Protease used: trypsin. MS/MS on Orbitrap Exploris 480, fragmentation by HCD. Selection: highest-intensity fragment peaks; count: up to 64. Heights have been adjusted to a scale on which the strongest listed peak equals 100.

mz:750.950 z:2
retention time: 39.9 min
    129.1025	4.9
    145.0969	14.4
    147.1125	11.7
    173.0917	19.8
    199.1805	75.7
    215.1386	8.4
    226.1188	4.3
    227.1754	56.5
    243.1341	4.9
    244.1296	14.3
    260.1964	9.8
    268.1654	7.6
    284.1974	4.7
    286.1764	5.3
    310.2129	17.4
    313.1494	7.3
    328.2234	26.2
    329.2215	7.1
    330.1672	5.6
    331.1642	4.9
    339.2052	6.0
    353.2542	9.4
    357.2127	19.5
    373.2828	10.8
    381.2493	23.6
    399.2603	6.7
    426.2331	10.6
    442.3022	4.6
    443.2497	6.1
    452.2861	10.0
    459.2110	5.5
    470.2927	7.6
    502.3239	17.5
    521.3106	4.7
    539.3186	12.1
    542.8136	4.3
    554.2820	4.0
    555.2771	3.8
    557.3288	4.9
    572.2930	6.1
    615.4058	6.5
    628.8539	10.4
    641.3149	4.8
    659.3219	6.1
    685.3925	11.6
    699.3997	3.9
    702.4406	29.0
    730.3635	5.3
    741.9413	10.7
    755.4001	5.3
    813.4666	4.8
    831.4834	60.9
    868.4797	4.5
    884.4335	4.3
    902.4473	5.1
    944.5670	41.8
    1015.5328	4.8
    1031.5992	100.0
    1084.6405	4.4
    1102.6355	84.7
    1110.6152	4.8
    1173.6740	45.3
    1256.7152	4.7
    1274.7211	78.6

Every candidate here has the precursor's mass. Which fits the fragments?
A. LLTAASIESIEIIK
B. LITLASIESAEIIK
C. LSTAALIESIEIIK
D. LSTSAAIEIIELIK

Option A: LLTAASIESIEIIK.

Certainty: 99%
Peaks accounted for:
y1	147.1125
y2	260.1964
y3	373.2828
y4	502.3239
y5	615.4058
y6	702.4406
y7	831.4834
y8	944.5670
y9	1031.5992
y10	1102.6355
y11	1173.6740
y12	1274.7211
b2	227.1754
b3	328.2234
b4	399.2603
b5	470.2927
b6	557.3288
y1-H2O	129.1025
y7-H2O	813.4666
y10-H2O++	542.8136
y12-H2O	1256.7152
y12-H2O++	628.8539
b3-H2O	310.2129
b4-H2O	381.2493
b5-H2O	452.2861
b6-H2O	539.3186
b9-H2O	868.4797
b11-H2O	1110.6152
a2	199.1805
a5	442.3022
prec-H2O++	741.9413
TA-CO internal	145.0969
TA internal	173.0917
LT internal	215.1386
TAA-H2O internal	226.1188
IE internal	243.1341
TAA internal	244.1296
LTA-H2O internal	268.1654
LTA internal	286.1764
SIE internal	330.1672
TAAS internal	331.1642
LTAA internal	357.2127
IESI internal	443.2497
ESIE internal	459.2110